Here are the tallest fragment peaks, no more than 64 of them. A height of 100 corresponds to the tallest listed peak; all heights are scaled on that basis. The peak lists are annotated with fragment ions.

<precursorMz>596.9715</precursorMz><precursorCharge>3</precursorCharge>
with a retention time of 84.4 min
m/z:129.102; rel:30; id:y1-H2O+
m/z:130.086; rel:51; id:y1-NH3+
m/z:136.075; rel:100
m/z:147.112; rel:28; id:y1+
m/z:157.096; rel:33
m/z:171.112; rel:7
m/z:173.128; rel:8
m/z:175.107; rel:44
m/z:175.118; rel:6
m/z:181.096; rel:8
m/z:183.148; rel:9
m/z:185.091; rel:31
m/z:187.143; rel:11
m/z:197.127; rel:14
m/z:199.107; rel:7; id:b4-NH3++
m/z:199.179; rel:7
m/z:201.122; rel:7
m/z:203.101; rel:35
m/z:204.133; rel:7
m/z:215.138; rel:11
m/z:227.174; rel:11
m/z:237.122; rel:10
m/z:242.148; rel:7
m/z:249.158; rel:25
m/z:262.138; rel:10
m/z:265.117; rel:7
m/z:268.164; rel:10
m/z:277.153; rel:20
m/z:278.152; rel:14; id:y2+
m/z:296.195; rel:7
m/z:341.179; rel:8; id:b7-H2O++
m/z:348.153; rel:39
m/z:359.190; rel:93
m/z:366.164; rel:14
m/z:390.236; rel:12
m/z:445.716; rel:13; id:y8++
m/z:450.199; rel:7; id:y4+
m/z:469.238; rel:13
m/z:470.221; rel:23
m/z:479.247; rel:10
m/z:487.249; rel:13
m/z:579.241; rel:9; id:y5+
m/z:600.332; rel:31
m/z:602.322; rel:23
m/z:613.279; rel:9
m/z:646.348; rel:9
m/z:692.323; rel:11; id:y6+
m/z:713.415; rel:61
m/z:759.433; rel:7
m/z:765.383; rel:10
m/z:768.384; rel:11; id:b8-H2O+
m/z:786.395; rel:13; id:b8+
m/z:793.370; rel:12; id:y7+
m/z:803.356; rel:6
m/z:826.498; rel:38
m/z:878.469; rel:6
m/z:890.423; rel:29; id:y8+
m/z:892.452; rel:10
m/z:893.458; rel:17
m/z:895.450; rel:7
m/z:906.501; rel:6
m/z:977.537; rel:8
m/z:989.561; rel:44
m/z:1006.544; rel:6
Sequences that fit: {"LKGDVDASLPTIEGDMK": "99%"}
Elemental formula: C76H129N19O28S | Share of listed intensity explained: 20% | Cleavages seen: 8 of 16 | Protein's organism: Sparus aurata | Precursor neutral mass: 1787.893 Da
Probably mixed in: LTAFINTLNGK (2+, m/z 596.34): 204.133 [y2+], 215.138 [b2+], 646.348 [y6+], 759.433 [y7+], 906.501 [y8+], 977.537 [y9+]

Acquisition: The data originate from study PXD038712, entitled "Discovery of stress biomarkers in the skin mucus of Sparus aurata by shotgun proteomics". In terms of species, the sample is from Sparus aurata. Experimental condition: material: skin mucus; treatment: hypoxia. Digest: trypsin. Spectrometer: Q Exactive.